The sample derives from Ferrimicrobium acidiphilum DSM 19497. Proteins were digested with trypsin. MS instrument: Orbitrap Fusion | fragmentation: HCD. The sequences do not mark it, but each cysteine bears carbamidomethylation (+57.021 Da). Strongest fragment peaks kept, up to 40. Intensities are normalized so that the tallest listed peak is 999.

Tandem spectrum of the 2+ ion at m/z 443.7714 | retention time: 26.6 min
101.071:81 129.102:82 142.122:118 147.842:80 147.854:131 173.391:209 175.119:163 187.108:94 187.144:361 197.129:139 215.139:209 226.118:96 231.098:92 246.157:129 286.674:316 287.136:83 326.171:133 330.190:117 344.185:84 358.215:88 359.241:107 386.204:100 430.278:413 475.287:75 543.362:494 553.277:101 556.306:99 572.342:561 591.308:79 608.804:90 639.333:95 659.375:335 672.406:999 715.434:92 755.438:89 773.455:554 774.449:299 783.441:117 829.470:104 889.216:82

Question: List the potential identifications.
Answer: LTELALAR
Estimated probability: 0.99
Also possible: none found

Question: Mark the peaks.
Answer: 672.406 y6 | 773.455 y7 | 543.362 y5 | 430.278 y4 | 187.144 a2 | 215.139 b2 | 175.119 y1 | 197.129 b2-H2O | 326.171 b3-H2O | 246.157 y2 | 359.241 y3 | 231.098 internal TE | 755.438 y7-H2O | 344.185 b3

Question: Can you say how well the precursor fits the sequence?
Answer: Compared with the calculated m/z (443.7715), the error amounts to -0.1 ppm.

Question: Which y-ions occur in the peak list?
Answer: y1, y2, y3, y4, y5, y6 and y7.